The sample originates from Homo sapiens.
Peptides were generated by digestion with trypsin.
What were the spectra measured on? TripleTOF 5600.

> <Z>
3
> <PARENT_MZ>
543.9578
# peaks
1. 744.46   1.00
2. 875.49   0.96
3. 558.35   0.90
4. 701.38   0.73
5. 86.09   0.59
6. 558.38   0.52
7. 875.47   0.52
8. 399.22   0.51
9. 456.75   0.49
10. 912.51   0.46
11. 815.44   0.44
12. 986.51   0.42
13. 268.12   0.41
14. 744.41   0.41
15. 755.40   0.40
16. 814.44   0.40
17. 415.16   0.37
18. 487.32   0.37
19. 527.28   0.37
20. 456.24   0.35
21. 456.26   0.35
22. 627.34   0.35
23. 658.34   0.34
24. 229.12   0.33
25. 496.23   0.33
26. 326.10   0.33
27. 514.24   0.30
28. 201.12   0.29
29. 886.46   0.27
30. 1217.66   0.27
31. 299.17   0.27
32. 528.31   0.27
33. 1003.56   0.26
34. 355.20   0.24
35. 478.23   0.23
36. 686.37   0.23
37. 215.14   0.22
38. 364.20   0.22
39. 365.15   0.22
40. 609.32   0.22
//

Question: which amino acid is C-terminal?
Lysine, written K.

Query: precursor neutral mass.
It is 1628.852 Da, since (m/z − 1.00728) × 3 gives that value.

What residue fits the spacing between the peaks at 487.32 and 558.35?
Gap: 71.03 | Match: alanine (A) | Residue mass: 71.04

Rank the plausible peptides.
1. IDPSTLQMWANILK (very strong)

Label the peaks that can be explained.
imm(L/I) 86.09
a2 201.12
b2 229.12
internal-ANI 299.17
y6-NH3++ 364.20
internal-PSTL 399.22
y4 487.32
b5-H2O 496.23
b5 514.24
internal-PSTLQ 527.28
y5 558.35
b6-H2O 609.32
b6 627.34
y12++ 701.38
b7 755.40
y7 875.47
y8-NH3 986.51
y10 1217.66

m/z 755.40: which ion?
At m/z 755.40: b7, corresponding to the first 7 residues (IDPSTLQ), charge 1+.

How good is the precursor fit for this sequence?
The deviation from the calculated m/z of 543.9605 is -4.9 ppm.

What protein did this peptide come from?
UDP-N-acetylglucosamine--peptide N-acetylglucosaminyltransferase 110 kDa subunit (OGT, O15294), residues 853 to 866.